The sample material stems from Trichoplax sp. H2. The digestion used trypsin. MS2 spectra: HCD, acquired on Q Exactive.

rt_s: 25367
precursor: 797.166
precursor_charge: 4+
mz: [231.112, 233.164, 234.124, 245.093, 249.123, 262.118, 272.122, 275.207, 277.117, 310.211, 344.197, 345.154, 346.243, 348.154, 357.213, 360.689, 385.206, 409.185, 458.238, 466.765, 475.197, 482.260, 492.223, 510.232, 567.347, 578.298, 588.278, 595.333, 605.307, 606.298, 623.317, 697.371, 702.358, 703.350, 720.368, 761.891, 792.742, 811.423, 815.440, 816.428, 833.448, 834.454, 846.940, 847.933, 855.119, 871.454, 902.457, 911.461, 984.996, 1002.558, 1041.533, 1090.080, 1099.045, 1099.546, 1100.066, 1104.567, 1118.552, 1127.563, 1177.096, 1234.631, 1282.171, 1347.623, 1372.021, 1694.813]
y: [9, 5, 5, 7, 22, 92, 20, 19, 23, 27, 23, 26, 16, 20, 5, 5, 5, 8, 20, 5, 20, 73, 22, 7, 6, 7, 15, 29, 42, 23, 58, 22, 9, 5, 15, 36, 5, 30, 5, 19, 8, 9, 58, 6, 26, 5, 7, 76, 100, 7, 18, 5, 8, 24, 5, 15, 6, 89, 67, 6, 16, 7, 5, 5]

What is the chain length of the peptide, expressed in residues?
It contains 27 residues.

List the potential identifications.
FNFTLPIVGDIFEAVEYVEEREEIAKK (firm, 99%)

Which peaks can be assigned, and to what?
int FT-H2O: 231.112
a2: 234.124
b2-NH3: 245.093
int FT: 249.123
b2: 262.118
int VGD: 272.122
y2: 275.207
int FE: 277.117
int PIV: 310.211
y3: 346.243
int FEA: 348.154
int IVGD: 385.206
b3: 409.185
int PIVGD: 482.260
b4-H2O: 492.223
b4: 510.232
b5-H2O: 605.307
b5: 623.317
y11²⁺: 697.371
b6-H2O: 702.358
b6-NH3: 703.350
b6: 720.368
y12²⁺: 761.891
y13²⁺: 811.423
b7-H2O: 815.440
b7-NH3: 816.428
b7: 833.448
b7 13C: 834.454
y14²⁺: 846.940
y22³⁺: 855.119
y15-H2O²⁺: 902.457
y15²⁺: 911.461
y16²⁺: 984.996
y8: 1002.558
y17²⁺: 1041.533
y18²⁺: 1099.045
b10: 1104.567
y19-H2O²⁺: 1118.552
y19²⁺: 1127.563
y20²⁺: 1177.096
y22²⁺: 1282.171

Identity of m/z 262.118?
The ion b2 gives the peak at m/z 262.118; it corresponds to the first 2 residues (FN), charge 1+.

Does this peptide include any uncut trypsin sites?
Number missed: 2, directly after R21 and K26.

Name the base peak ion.
m/z: 984.996 | Ion: y16²⁺ | Description: the last 16 residues (FEAVEYVEEREEIAKK), charge 2+